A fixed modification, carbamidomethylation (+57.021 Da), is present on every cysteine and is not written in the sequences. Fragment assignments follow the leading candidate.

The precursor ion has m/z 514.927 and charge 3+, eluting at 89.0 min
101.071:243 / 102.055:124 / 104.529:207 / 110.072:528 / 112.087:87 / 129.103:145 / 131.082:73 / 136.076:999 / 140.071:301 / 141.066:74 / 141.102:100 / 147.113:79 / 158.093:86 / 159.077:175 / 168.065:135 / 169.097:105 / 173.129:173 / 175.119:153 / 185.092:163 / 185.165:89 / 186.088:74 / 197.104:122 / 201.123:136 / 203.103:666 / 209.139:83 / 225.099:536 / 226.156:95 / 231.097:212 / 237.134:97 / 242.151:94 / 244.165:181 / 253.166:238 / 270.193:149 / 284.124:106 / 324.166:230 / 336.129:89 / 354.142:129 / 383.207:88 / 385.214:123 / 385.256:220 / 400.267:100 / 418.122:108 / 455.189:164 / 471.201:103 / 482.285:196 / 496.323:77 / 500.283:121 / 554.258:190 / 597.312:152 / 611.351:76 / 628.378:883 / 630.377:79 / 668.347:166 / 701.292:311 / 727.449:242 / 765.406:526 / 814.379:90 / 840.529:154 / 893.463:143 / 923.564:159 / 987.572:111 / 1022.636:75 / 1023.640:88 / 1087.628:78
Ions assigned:
- 175.119: y1+ +R
- 482.285: y4+ +VHA
- 597.312: y5+ +D
- 668.347: y6+ +A
- 765.406: y7+ +P
- 383.207: y7++
- 893.463: y9+ +GA
- 159.077: b2+ +TG
- 158.093: y1-NH3+
- 141.066: b2-H2O+
- 131.082: a2+
- 284.124: internal PAD
- 101.071: immonium Q
- 110.072: immonium H
- 112.087: immonium R-NH3
- 136.076: immonium Y
Candidate sequences:
1) TGYSLQGAPADVHAR	99%
Molecular formula: C66H103N21O22
Intensity explained: 31%
Bonds covered: 7 of 14
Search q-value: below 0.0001
Source protein: Multifunctional fusion protein (murE, A0ABR4R9Y4)
Location: 262-276
Precursor neutral mass: 1541.759 Da
Probably mixed in: TESHVM(ox)LVDLRPK, 3+, precursor 514.28. Ions: y1+ 147.113, b2+ 231.097, y2+ 244.165, y3+ 400.267, b4+ 455.189, b5+ 554.258, y5+ 628.378, b6+ 701.292, y6+ 727.449, b7+ 814.379, y7+ 840.529, y8+ 987.572

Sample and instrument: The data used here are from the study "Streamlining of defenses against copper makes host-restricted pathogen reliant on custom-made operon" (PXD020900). Biological source: Bordetella bronchiseptica. Conditions of this sample: material: cells; medium: Stainer-Scholte medium. The proteins had been digested by trypsin. Instrument = Q Exactive.